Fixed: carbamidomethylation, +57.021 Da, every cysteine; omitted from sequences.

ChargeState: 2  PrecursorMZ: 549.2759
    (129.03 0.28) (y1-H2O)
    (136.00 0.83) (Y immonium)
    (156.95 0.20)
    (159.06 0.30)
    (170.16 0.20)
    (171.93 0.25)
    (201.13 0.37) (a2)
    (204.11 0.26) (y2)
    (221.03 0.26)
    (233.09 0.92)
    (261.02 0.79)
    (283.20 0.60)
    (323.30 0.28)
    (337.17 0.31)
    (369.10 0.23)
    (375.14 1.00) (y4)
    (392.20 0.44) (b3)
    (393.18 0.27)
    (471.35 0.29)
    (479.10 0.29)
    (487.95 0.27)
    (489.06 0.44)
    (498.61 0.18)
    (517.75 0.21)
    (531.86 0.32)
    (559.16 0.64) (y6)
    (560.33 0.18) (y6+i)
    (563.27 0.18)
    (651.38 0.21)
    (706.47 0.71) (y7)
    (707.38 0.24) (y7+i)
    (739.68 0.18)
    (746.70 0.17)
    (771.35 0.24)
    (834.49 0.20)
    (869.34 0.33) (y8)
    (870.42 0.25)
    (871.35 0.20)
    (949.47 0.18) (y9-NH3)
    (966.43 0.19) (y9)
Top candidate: MPYFALGNGK
Match confidence: confident
Elemental formula: C51H76N12O13S
Calculated monoisotopic mass: 1096.5376 Da
Precursor error: -0.3 ppm
Matched intensity: 41%
Cleavages seen: 6 of 9
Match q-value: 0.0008

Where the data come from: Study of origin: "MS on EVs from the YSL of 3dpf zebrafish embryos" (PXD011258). organism=Danio rerio. Digestion of the proteins employed trypsin. The peptide ions were fragmented by HCD; the mass spectrometer was LTQ Orbitrap. Low-resolution MS/MS; allow 0.5 m/z on fragment masses.